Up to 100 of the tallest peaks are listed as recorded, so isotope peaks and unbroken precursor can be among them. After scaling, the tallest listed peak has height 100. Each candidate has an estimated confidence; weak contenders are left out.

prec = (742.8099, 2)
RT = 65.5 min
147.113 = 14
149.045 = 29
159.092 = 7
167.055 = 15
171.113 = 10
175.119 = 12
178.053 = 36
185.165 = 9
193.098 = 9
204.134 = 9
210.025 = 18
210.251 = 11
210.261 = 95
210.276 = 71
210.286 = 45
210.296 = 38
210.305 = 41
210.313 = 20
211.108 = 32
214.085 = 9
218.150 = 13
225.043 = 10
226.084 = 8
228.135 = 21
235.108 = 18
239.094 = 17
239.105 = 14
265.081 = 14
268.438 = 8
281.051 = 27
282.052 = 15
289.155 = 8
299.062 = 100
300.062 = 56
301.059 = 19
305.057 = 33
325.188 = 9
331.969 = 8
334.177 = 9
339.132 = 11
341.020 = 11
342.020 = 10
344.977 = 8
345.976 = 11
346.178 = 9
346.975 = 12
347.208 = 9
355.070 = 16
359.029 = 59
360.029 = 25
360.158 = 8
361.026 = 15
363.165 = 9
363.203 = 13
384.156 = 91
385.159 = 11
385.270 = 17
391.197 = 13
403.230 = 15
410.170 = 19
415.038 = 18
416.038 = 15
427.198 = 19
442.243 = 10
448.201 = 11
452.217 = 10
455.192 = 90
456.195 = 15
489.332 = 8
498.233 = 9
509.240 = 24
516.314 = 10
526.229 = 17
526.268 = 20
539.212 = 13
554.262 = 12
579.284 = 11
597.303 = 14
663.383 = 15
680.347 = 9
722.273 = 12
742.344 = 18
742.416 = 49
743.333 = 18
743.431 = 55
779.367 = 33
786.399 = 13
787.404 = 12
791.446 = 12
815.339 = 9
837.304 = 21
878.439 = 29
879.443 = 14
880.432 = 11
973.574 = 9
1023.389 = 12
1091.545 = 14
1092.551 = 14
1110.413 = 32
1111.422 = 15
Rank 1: LGGFSWDNC(cam)DEGK
Probability correct: 0.90
Formula: C63H89N17O23S
Calculated mass: 1483.6038 Da
Precursor error: +1.0 ppm
Matched intensity: 8%
Cleavages seen: 9 of 12
Taxon: Mus musculus
Termini: one end was not made by the enzyme
Residues the ladder does not order: L1-G2, N8-C9, D10-E11
Fragment matches:
y9+	1110.413
y7+	837.304
b3+	228.135
y9+ isotope	1111.422
y1+	147.113
y8+	1023.389
y6+	722.273
y4+	448.201
b2+	171.113
y2+	204.134
Imm-W	159.092

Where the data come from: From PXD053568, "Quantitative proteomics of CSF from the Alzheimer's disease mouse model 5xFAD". Derived from Mus musculus. Conditions of this sample: material: cerebrospinal fluid. Protease: trypsin. These are HCD spectra acquired on Q Exactive HF.